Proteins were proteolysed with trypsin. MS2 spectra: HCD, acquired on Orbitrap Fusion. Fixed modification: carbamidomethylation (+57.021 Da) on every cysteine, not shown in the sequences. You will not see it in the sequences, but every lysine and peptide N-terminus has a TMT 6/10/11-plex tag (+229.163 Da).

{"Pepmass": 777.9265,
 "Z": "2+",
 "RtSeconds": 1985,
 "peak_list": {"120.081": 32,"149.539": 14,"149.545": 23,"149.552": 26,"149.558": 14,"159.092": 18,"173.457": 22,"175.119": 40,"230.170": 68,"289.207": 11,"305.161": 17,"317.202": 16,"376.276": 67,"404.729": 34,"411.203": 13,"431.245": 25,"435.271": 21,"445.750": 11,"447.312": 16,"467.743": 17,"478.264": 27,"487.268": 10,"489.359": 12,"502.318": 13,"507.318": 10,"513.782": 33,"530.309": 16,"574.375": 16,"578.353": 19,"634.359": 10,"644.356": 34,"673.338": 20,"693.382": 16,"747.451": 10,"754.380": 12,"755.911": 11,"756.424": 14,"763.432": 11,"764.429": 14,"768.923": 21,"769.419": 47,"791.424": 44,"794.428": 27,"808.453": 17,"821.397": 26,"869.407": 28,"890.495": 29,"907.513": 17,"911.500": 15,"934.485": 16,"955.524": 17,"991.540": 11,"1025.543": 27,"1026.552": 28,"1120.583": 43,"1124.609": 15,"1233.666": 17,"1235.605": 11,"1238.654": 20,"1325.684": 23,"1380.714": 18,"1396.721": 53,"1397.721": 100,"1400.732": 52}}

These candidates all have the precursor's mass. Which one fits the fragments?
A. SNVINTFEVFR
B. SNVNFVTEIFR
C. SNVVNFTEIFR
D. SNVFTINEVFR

Answer: B
How many b and y ions does each candidate match? 9 for A, 16 for B, 13 for C and 9 for D.

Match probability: 99%
Interpreted peaks:
* 175.119 = y1
* 435.271 = y3
* 764.429 = y6
* 911.500 = y7
* 1025.543 = y8
* 1124.609 = y9
* 1238.654 = y10
* 317.202 = b1
* 431.245 = b2
* 530.309 = b3
* 644.356 = b4
* 791.424 = b5
* 890.495 = b6
* 991.540 = b7
* 1120.583 = b8
* 1233.666 = b9
* 305.161 = y2-NH3
* 289.207 = a1
* 502.318 = a3
* 763.432 = a5
* 768.923 = parent-H2O 2+
* 769.419 = parent-NH3 2+
* 120.081 = F immonium
* 230.170 = intact tag
* 1026.552 = y8 M+1